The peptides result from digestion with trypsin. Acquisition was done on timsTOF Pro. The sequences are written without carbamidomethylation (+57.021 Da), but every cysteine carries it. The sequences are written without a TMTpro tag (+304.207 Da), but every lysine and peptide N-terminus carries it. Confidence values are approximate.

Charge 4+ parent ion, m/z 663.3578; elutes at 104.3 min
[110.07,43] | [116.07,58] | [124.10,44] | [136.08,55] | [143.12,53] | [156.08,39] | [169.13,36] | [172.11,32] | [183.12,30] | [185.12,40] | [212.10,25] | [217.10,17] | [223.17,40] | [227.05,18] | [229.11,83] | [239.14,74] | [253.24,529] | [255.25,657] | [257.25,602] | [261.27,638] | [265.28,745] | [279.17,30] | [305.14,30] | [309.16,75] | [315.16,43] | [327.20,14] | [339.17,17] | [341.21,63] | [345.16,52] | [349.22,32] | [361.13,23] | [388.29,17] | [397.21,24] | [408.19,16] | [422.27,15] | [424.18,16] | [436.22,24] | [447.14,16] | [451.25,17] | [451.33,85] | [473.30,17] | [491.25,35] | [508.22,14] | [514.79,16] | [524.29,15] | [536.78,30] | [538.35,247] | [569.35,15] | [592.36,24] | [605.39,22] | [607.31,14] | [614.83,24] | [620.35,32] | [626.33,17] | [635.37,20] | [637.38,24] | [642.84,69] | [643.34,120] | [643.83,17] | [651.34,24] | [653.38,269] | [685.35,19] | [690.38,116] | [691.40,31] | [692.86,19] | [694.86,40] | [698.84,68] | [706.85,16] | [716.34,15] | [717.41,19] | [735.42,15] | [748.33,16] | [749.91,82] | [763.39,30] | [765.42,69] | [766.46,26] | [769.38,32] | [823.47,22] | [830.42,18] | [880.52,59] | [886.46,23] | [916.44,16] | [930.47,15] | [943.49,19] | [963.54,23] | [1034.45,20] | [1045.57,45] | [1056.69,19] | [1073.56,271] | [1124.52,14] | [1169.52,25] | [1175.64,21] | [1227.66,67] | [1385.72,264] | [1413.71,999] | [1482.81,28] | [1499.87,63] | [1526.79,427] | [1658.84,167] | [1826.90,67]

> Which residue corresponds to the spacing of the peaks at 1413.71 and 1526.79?
The gap comes to 113.08. The residue that fits is leucine or isoleucine (L/I), residue mass 113.08.

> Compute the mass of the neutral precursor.
Multiplying (m/z − 1.00728) by 4 gives a neutral mass of 2649.402 Da.

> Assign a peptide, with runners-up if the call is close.
NRDPTGQPGGELMLGGIDSK
Assignment confidence: 99%

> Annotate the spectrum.
212.10 [int. PGG] | 451.33 [y1] | 538.35 [y2] | 635.37 [y3-18] | 642.84 [b10(2+)] | 653.38 [y3] | 690.38 [b3] | 698.84 [b11-17(2+)] | 766.46 [y4] | 823.47 [y5] | 880.52 [y6] | 1045.57 [a7] | 1073.56 [b7] | 1227.66 [b9] | 1413.71 [b11] | 1526.79 [b12]

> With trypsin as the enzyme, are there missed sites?
The peptide has 1, after R2.